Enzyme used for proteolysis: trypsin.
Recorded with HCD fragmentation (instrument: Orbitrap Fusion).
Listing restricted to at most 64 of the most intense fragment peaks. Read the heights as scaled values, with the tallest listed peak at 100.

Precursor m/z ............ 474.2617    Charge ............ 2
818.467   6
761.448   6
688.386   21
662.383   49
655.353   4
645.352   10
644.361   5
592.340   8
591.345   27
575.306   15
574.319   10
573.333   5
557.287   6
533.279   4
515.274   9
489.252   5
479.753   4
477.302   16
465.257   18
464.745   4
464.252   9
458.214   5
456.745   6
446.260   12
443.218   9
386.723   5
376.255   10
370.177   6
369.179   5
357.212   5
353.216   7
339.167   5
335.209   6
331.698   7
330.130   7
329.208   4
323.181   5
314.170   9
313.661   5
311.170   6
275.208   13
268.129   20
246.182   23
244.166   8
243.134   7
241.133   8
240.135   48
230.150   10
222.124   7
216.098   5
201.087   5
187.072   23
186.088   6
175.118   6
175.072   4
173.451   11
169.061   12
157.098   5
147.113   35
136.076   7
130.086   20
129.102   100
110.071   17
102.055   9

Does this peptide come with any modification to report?
None.

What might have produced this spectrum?
EGVANTTKK
Reliability: near certain, 99%
Alternative assignments: -

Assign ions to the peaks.
mz,ion
147.113,y1+
275.208,y2+
376.255,y3+
477.302,y4+
591.345,y5+
662.383,y6+
331.698,y6++
761.448,y7+
818.467,y8+
187.072,b2+
129.102,y1-H2O+
130.086,y1-NH3+
230.150,y4-H2O++
573.333,y5-H2O+
574.319,y5-NH3+
645.352,y6-NH3+
323.181,y6-NH3++
169.061,b2-H2O+
268.129,b3-H2O+
339.167,b4-H2O+
102.055,a1+
465.257,precursor-H2O++
157.098,int. GV
186.088,int. AN
216.098,int. NT

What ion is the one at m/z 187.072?
The signal at m/z 187.072 corresponds to b2+, namely the first 2 residues (EG), charge 1+.